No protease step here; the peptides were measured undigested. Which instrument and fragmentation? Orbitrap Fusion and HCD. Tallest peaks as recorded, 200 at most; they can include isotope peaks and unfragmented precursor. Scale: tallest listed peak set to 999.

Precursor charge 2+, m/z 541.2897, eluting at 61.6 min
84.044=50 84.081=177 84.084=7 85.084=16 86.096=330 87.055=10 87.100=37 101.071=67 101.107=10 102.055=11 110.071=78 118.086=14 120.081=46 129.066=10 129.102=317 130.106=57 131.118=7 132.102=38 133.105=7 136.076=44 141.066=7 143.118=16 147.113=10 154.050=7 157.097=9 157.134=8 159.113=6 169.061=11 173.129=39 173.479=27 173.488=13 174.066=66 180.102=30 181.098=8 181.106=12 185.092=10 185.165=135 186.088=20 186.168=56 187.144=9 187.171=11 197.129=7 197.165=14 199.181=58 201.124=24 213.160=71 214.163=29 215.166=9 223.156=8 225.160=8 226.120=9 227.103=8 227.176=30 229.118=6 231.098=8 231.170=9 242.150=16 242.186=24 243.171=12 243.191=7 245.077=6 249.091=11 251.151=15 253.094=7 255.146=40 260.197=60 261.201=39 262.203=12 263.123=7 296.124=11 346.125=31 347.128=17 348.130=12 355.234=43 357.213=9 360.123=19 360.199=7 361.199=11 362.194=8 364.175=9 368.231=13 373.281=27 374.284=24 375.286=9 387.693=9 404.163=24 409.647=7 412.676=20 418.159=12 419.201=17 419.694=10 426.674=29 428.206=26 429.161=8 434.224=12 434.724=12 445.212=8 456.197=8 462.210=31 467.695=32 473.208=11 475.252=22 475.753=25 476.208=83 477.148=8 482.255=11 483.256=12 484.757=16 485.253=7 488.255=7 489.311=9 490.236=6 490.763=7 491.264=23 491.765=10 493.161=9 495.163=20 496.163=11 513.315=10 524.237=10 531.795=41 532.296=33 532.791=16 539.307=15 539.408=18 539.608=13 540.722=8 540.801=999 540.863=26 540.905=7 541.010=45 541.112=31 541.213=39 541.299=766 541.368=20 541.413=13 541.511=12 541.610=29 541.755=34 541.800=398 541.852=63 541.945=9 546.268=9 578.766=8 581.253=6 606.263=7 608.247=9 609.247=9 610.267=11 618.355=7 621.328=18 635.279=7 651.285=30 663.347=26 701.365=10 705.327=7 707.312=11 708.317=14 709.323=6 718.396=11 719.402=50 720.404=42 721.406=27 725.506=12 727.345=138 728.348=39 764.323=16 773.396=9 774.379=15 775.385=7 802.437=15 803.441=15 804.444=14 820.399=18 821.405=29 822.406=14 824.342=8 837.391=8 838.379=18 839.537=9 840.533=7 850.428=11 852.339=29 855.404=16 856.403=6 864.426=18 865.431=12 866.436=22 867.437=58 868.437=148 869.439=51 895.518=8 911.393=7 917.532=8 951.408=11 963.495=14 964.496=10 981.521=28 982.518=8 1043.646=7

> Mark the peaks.
84.04 Q-NH3 immonium; 86.10 L/I immonium; 87.10 L/I immonium+i; 101.07 Q immonium; 110.07 H immonium; 118.09 y1; 199.18 a2; 227.18 b2; 255.15 y2; 355.23 b3; 360.12 internal-PM[Oxidation]D; 364.18 y6^2; 368.23 y3; 419.20 y7-H2O^2; 419.69 y7-NH3^2; 428.21 y7^2; 473.21 internal-PM[Oxidation]DI; 483.26 y4; 610.27 internal-PM[Oxidation]DIH; 663.35 y6-CH4SO; 727.35 y6; 728.35 y6+i; 837.39 y7-H2O; 838.38 y7-NH3; 855.40 y7; 856.40 y7+i

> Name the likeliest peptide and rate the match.
ILQPM[Oxidation]DIHV - firm

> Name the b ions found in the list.
b2 and b3.